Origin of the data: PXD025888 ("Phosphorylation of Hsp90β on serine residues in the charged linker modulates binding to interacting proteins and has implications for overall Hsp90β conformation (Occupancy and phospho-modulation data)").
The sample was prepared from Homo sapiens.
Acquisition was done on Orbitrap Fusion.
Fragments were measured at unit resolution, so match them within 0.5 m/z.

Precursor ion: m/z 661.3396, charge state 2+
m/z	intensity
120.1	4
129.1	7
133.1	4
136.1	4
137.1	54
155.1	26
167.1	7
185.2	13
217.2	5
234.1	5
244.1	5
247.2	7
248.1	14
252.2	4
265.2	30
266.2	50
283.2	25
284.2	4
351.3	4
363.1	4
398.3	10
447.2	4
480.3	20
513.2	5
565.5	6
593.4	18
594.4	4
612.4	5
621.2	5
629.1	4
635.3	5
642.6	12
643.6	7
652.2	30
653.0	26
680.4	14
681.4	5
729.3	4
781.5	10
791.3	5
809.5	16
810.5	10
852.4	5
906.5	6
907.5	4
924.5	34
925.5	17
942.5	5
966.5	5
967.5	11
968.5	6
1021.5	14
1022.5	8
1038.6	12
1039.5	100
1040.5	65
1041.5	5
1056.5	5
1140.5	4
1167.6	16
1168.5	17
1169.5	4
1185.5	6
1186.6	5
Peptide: R(+10.01)IAELSEDDQK(+8.01) (confidence 99%)
Calculated mass: 1320.6640 Da
Precursor mass error: +0.5 ppm
Precursor neutral mass: 1320.665 Da
Order not fixed by the main ion series: R1-A3
Matched peaks:
120.1	4	?
129.1	7	?
133.1	4	?
136.1	4	?
137.1	54	y1-18
155.1	26	y1
167.1	7	?
185.2	13	?
217.2	5	?
234.1	5	?
244.1	5	?
247.2	7	?
248.1	14	?
252.2	4	a2
265.2	30	y2-18
266.2	50	y2-17
283.2	25	y2
284.2	4	?
351.3	4	b3
363.1	4	?
398.3	10	y3
447.2	4	?
480.3	20	b4
513.2	5	y4
565.5	6	?
593.4	18	b5
594.4	4	b5 M+1
612.4	5	?
621.2	5	?
629.1	4	?
635.3	5	?
642.6	12	?
643.6	7	?
652.2	30	precursor-18(2+)
653.0	26	?
680.4	14	b6
681.4	5	b6 M+1
729.3	4	y6
781.5	10	a7
791.3	5	?
809.5	16	b7
810.5	10	b7 M+1
852.4	5	?
906.5	6	b8-18
907.5	4	?
924.5	34	b8
925.5	17	b8 M+1
942.5	5	?
966.5	5	?
967.5	11	?
968.5	6	?
1021.5	14	b9-18
1022.5	8	?
1038.6	12	?
1039.5	100	b9
1040.5	65	b9 M+1
1041.5	5	?
1056.5	5	?
1140.5	4	?
1167.6	16	b10
1168.5	17	?
1169.5	4	?
1185.5	6	?
1186.6	5	?